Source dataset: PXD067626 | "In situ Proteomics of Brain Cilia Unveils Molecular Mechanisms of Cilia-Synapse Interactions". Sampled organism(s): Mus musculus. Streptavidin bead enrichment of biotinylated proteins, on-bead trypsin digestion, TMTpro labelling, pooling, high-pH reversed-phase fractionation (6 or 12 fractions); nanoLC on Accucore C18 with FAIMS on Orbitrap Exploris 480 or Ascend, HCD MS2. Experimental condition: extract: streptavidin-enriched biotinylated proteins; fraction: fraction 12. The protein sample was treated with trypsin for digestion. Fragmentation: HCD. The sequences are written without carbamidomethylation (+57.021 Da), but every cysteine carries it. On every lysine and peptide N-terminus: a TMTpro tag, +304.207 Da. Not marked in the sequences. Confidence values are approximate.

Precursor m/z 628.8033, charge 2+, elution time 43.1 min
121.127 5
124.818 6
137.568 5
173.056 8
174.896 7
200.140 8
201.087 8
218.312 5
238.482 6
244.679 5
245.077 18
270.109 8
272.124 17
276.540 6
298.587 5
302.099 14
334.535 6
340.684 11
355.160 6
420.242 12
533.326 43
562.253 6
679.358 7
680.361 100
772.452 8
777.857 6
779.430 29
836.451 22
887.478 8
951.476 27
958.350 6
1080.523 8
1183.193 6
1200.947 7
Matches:
  DLM(ox)VGDEAS | confident
PTMs: oxidation on M3
Formula: C45[13C]7H86N10[15N]2O21S
Precursor error: -0.5 ppm
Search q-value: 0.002
Observed mass: 1255.592 Da
Peptide ends: one end was not made by the enzyme
Residues the ladder does not order: A8-S9
Ions assigned:
680.361  b3
533.326  b2
779.430  b4
951.476  b6
836.451  b5
245.077  int DE
272.124  int VGD
302.099  int GDE
420.242  b1
887.478  b6-CH4SO
201.087  int EA
1080.523  b7
772.452  b5-CH4SO
173.056  int GD